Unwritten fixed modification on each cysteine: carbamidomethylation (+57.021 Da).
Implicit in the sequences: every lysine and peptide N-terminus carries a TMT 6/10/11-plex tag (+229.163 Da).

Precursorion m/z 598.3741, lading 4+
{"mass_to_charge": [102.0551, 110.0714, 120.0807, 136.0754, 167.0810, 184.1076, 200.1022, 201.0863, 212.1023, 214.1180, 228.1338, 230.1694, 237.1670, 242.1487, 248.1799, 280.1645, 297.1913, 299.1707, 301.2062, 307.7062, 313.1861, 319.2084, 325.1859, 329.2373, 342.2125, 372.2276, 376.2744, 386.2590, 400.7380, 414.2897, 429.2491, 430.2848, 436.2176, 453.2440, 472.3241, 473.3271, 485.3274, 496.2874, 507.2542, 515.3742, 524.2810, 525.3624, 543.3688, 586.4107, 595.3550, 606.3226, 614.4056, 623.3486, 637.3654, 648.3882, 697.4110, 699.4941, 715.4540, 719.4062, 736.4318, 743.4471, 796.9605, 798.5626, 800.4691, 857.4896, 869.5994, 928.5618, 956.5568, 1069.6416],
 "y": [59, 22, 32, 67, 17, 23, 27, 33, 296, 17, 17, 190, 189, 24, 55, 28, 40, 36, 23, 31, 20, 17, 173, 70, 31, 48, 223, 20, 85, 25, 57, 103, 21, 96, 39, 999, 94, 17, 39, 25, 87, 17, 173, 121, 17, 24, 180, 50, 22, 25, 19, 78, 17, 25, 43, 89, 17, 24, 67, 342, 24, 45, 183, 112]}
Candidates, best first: {"VTIAQ[+0.9840]GGVLPNIQAVLLPK": "confident, 99%"}
Modified residues: deamidation on Q5
Precursor mass error: -1.7 ppm
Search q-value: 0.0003
Observed mass: 2389.467 Da
Fragment annotation:
* 376.2744 = y1
* 473.3271 = y2
* 237.1670 = y2++
* 586.4107 = y3
* 699.4941 = y4
* 798.5626 = y5
* 869.5994 = y6
* 329.2373 = b1
* 430.2848 = b2
* 543.3688 = b3
* 614.4056 = b4
* 743.4471 = b5
* 800.4691 = b6
* 857.4896 = b7
* 956.5568 = b8
* 1069.6416 = b9
* 525.3624 = b3-H2O
* 515.3742 = a3
* 715.4540 = a5
* 928.5618 = a8
* 184.1076 = int(PN-CO)
* 200.1022 = int(QA)
* 201.0863 = int(AQ[+0.9840])
* 212.1023 = int(PN)
* 214.1180 = int(GGV)
* 228.1338 = int(NI)
* 242.1487 = int(IQ)
* 299.1707 = int(QAV)
* 313.1861 = int(IQA)
* 325.1859 = int(LPN)
* 453.2440 = int(PNIQ)
* 524.2810 = int(PNIQA)
* 623.3486 = int(PNIQAV)
* 230.1694 = tag ion

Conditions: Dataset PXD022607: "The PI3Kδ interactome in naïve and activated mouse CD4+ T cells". The sample analysed here came from Mus musculus. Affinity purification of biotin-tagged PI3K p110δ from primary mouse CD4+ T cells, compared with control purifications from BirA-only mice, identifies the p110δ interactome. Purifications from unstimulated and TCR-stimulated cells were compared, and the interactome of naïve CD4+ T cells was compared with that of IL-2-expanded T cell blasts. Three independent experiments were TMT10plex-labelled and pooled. Sample conditions: material: CD4+ T cell blasts; extract: streptavidin affinity purification; mixed: p110δ-AviTag vs control pull-down, unstimulated vs TCR-stimulated. Proteolytic enzyme: trypsin. The peptide ions were fragmented by HCD; the mass spectrometer was Q Exactive Plus.